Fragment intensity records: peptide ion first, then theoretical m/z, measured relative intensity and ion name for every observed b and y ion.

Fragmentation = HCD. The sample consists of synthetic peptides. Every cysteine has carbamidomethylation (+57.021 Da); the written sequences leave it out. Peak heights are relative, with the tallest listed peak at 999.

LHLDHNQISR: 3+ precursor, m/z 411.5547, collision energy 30
[175.119] 475 [y(1)]
[240.134] 12 [b(4)++]
[251.150] 999 [b(2)]
[252.150] 122 [y(4)++]
[262.151] 548 [y(2)]
[308.664] 122 [b(5)++]
[364.234] 85 [b(3)]
[365.685] 146 [b(6)++]
[375.235] 694 [y(3)]
[377.701] 707 [y(6)++]
[429.714] 85 [b(7)++]
[435.215] 366 [y(7)++]
[479.261] 122 [b(4)]
[491.757] 658 [y(8)++]
[503.294] 427 [y(4)]
[560.286] 317 [y(9)++]
[616.320] 61 [b(5)]
[617.337] 500 [y(5)]
[730.363] 37 [b(6)]
[754.395] 122 [y(6)]
[869.422] 146 [y(7)]
[982.506] 37 [y(8)]

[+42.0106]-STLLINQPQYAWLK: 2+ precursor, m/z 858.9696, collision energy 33
[147.113] 100 [y(1)]
[231.098] 110 [b(2)]
[260.197] 120 [y(2)]
[344.182] 999 [b(3)]
[446.276] 140 [y(3)]
[457.266] 440 [b(4)]
[517.313] 90 [y(4)]
[570.350] 60 [b(5)]
[680.377] 60 [y(5)]
[812.451] 30 [b(7)]
[905.488] 260 [y(7)]
[1147.589] 50 [y(9)]
[1260.674] 40 [y(10)]

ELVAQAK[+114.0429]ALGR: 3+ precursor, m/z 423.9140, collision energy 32
[175.119] 100 [y(1)]
[232.140] 390 [y(2)]
[243.134] 130 [b(2)]
[329.703] 140 [y(5)++]
[342.202] 20 [b(3)]
[345.224] 420 [y(3)]
[365.222] 150 [y(6)++]
[416.262] 999 [y(4)]
[429.251] 40 [y(7)++]
[464.770] 130 [y(8)++]
[514.304] 30 [y(9)++]
[612.335] 10 [b(6)]
[658.399] 170 [y(5)]
[729.437] 370 [y(6)]
[857.495] 80 [y(7)]
[928.532] 50 [y(8)]

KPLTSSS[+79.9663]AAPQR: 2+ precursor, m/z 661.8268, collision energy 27
[175.119] 220 [y(1)]
[226.155] 859 [b(2)]
[339.239] 300 [b(3)]
[400.230] 999 [y(3)]
[440.287] 200 [b(4)]
[471.267] 250 [y(4)]
[527.319] 90 [b(5)]
[542.305] 370 [y(5)]
[597.779] 719 [y(11)++]
[709.303] 100 [y(6)]
[781.349] 60 [b(7)]
[796.335] 70 [y(7)]
[852.386] 70 [b(8)]
[883.367] 240 [y(8)]
[923.423] 509 [b(9)]
[984.415] 490 [y(9)]
[1097.499] 839 [y(10)]
[1194.551] 390 [y(11)]

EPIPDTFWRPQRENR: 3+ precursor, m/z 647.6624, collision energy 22
[695.360] 222 [y(10)++]
[801.400] 999 [y(12)++]

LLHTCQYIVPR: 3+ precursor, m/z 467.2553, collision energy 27
[175.119] 110 [y(1)]
[272.172] 380 [y(2)]
[313.160] 20 [b(5)++]
[364.234] 20 [b(3)]
[371.240] 829 [y(3)]
[377.189] 120 [b(6)++]
[458.721] 80 [b(7)++]
[465.282] 50 [b(4)]
[484.324] 999 [y(4)]
[587.295] 40 [y(9)++]
[625.313] 120 [b(5)]
[643.837] 30 [y(10)++]
[647.388] 370 [y(5)]
[753.371] 440 [b(6)]
[916.435] 270 [b(7)]
[1029.519] 20 [b(8)]
[1036.524] 20 [y(8)]

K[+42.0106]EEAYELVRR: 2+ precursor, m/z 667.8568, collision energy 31
[175.119] 909 [y(1)]
[300.155] 519 [b(2)]
[429.198] 250 [b(3)]
[453.761] 689 [y(7)++]
[500.235] 200 [b(4)]
[518.283] 999 [y(8)++]
[543.373] 180 [y(4)]
[1035.558] 170 [y(8)]
[1160.595] 430 [b(9)]

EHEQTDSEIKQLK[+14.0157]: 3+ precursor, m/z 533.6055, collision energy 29
[161.128] 260 [y(1)]
[265.687] 90 [y(4)++]
[267.109] 739 [b(2)]
[274.213] 100 [y(2)]
[322.229] 679 [y(5)++]
[396.151] 110 [b(3)]
[402.271] 400 [y(3)]
[430.266] 869 [y(7)++]
[487.779] 90 [y(8)++]
[530.366] 539 [y(4)]
[538.303] 240 [y(9)++]
[602.333] 250 [y(10)++]
[643.450] 320 [y(5)]
[666.854] 999 [y(11)++]
[740.285] 140 [b(6)]
[956.359] 80 [b(8)]
[1075.599] 70 [y(9)]

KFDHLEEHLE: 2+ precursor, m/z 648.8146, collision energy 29
[148.060] 130 [y(1)]
[261.145] 230 [y(2)]
[276.171] 50 [b(2)]
[391.198] 170 [b(3)]
[398.203] 180 [y(3)]
[453.719] 40 [y(7)++]
[511.233] 130 [y(8)++]
[518.746] 999 [b(8)++]
[527.246] 110 [y(4)]
[575.288] 559 [b(9)++]
[584.767] 150 [y(9)++]
[641.341] 100 [b(5)]
[656.289] 110 [y(5)]
[769.373] 120 [y(6)]
[770.383] 120 [b(6)]
[899.426] 240 [b(7)]
[906.432] 180 [y(7)]
[1021.458] 180 [y(8)]
[1036.485] 250 [b(8)]